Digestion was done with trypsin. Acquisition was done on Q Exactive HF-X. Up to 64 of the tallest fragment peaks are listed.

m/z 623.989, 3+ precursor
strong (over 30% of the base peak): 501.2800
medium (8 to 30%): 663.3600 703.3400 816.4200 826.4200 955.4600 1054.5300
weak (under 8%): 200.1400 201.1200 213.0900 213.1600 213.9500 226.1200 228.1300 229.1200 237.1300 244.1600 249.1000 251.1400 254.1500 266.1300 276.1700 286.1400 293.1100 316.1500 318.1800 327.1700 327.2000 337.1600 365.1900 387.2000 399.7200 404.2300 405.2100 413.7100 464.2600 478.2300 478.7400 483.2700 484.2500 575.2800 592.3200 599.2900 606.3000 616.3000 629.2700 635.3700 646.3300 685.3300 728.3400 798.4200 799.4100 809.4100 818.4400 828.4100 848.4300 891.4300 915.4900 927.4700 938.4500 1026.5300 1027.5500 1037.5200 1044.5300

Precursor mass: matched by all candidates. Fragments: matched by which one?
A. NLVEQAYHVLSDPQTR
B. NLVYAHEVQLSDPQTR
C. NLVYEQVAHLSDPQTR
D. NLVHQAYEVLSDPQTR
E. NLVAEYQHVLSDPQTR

Option D, NLVHQAYEVLSDPQTR. Matches (b and y ions) = 15 for A, 12 for B, 12 for C, 21 for D and 15 for E.

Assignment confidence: 0.99
Peak assignments: 501.2800 = y4 | 703.3400 = y6 | 955.4600 = b8 | 816.4200 = y7 | 663.3600 = b6 | 1054.5300 = b9 | 826.4200 = b7 | 616.3000 = y5 | 200.1400 = a2 | 592.3200 = b5 | 251.1400 = y4^2 | 484.2500 = y4-17 | 226.1200 = internal PQ | 464.2600 = b4 | 915.4900 = y8 | 228.1300 = b2 | 478.2300 = b8^2 | 848.4300 = b15^2 | 927.4700 = a8 | 938.4500 = b8-17 | 229.1200 = internal EV | 798.4200 = y7-18 | 646.3300 = b6-17 | 276.1700 = y2 | 599.2900 = y5-17 | 337.1600 = internal HQA | 1037.5200 = b9-17 | 799.4100 = y7-17 | 387.2000 = y3-17 | 1026.5300 = y9-18 | 365.1900 = internal VHQ | 483.2700 = y4-18 | 327.2000 = b3 | 213.1600 = internal LV | 1044.5300 = y9 | 413.7100 = b7^2 | 404.2300 = y3 | 685.3300 = b12^2 | 809.4100 = b7-17 | 316.1500 = internal LSD